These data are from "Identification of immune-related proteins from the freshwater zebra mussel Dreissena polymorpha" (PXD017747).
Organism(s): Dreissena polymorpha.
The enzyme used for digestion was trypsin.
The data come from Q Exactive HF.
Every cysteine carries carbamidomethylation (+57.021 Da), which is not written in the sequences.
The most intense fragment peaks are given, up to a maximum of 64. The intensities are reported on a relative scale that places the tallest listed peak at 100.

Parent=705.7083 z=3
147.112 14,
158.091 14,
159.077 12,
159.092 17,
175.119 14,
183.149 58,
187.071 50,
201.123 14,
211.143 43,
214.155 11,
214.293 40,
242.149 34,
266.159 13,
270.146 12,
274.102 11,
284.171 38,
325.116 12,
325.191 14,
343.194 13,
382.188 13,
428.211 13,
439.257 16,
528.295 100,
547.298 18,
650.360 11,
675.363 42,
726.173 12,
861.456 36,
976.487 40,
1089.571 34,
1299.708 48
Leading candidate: ADSSLQLTPIIDSVFPFHK
Posterior probability: 99%
Other possibilities: nothing close
Modifications: none
Theoretical neutral mass: 2114.1048 Da
Error: -0.8 ppm
Explained intensity: 80%
Taxon: Dreissena polymorpha
Observed mass: 2114.103 Da
Explained peaks:
y1 147.112
a2 159.077
int. PI-CO 183.149
b2 187.071
int. SL 201.123
int. PI 211.143
int. LQ-CO 214.155
int. LQ 242.149
y2-H2O 266.159
b3 274.102
y2 284.171
int. QLT 343.194
int. PFH 382.188
int. PIID 439.257
y4 528.295
y11(2+) 650.360
y5 675.363
y7 861.456
y8 976.487
y9 1089.571
y11 1299.708